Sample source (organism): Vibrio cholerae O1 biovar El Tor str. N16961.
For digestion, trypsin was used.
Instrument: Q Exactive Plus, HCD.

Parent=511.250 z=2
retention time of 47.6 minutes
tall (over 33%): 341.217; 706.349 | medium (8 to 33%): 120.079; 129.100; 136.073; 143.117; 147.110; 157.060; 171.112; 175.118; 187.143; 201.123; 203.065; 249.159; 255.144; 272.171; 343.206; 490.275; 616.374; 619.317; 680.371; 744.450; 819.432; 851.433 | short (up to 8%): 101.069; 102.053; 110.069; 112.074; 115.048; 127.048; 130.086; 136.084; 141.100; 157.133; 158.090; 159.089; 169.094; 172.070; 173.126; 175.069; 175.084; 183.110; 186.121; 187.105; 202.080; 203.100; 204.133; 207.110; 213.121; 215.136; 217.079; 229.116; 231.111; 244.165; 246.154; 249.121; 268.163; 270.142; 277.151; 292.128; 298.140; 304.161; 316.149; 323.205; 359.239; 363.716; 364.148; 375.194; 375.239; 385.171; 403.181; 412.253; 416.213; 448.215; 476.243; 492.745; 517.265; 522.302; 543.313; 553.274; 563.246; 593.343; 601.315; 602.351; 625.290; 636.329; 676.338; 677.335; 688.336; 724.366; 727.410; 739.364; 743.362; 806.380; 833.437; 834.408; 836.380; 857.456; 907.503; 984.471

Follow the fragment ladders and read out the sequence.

Neutral mass 1020.485 Da (precursor m/z 511.250, 2+).

y ions: C-terminus first, starting mass water plus a proton (19.018):
y1 175.118: +156.100 = R
y2 272.171: +97.053 = P
y3 343.206: +71.035 = A
y4 490.275: +147.069 = F
y5 619.317: +129.042 = E
y6 706.349: +87.032 = S
y7 819.432: +113.083 = L/I
How far from the last y ion to MH+? 202.06 = maybe A + M, or C + V, or D + S; order not shown

With a proton (1.007) as the starting point, the b ladder from the N-terminus reads:
b2 203.065: +202.058 = maybe A + M, or C + V, or D + S; order not shown
b3 316.149: +113.084 = L/I
b4 403.181: +87.032 = S

Result: (202.058 Da)LSEFAPR, incomplete where a mass is shown. Each L may be isoleucine.

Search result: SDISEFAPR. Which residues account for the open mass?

The gap of 202.058 is SD, calculated 202.059.
Whole peptide: calculated 1020.488 Da, measured 1020.485.

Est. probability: 0.99
Matched peaks:
102.053	immonium E
120.079	immonium F
158.090	y1-NH3
175.069	a2
175.118	y1
203.065	b2
255.144	y2-NH3
272.171	y2
298.140	b3-H2O
316.149	b3
343.206	y3
364.148	int. SEF
385.171	b4-H2O
403.181	b4
490.275	y4
619.317	y5
688.336	y6-H2O
706.349	y6
819.432	y7